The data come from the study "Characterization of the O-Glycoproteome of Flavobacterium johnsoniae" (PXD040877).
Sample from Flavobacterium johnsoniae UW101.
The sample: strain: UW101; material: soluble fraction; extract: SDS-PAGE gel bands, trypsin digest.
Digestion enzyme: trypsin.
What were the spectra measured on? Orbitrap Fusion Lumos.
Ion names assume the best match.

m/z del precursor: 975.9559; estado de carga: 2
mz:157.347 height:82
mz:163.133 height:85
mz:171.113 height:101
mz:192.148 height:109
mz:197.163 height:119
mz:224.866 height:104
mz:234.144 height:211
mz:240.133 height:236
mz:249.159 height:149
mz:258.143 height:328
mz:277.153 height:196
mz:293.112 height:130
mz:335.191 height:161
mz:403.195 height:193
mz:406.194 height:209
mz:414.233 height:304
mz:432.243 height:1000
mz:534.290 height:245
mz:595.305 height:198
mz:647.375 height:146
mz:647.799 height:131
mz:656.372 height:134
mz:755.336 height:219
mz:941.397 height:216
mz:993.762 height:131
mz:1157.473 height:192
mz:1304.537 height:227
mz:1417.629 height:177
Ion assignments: 234.144 [y2], 240.133 [b2-18], 249.159 [internal YL-28], 258.143 [b2], 277.153 [internal YL], 293.112 [internal EY], 335.191 [y3], 403.195 [b3-18], 406.194 [internal EYL], 414.233 [y4-18], 432.243 [y4], 534.290 [b4], 595.305 [y5], 647.375 [b5], 755.336 [y6], 941.397 [y8], 1157.473 [y10], 1304.537 [y11], 1417.629 [y12]
Proposed peptide: KEYLLFTDADC[Carbamidomethyl]YPTSK - very strong
Calculated monoisotopic mass: 1949.9081 Da | Error: -5.6 ppm | Backbone bonds with an ion: 10 of 15 | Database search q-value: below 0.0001 | Species: Flavobacterium johnsoniae